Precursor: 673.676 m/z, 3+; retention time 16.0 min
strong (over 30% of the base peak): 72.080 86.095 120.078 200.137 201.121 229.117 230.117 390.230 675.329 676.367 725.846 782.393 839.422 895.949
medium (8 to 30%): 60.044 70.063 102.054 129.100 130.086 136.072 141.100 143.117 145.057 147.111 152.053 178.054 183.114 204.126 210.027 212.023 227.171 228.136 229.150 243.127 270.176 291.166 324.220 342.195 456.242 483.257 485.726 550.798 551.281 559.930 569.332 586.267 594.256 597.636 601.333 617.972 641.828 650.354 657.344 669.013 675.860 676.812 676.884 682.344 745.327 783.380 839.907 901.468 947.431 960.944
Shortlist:
* VELNISC[Carbamidomethyl]DNLLDKDVGSK	90%
Elemental formula: C84H143N23O32S
Calculated monoisotopic mass: 2017.9990 Da
Explained intensity: 48%
Observed mass: 2018.006 Da
Residues the ladder does not order: V1-E2, S6-D14, G16-S17
Annotated peaks:
72.080 → V immonium
229.117 → b2
86.095 → L/I immonium
895.949 → y16 2+
201.121 → a2
725.846 → y13 2+
782.393 → y14 2+
839.422 → y15 2+
390.230 → y4
200.137 → internal LN-CO
456.242 → b4
102.054 → E immonium
228.136 → internal LN
130.086 → y1-NH3
597.636 → y16 3+
60.044 → S immonium
291.166 → y3
147.111 → y1
569.332 → b5

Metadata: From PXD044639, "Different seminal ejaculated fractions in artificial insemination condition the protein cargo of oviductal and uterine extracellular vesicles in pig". The sample material stems from Sus scrofa domesticus. The sample: strain: Large White x Landrace crossbred sows; time: day 6 after onset of estrus or insemination; method: Agilent 6550 Q-TOF, reversed-phase C18, positive ESI, auto MS/MS. The proteins underwent trypsin digestion. Peptides were fragmented with CID.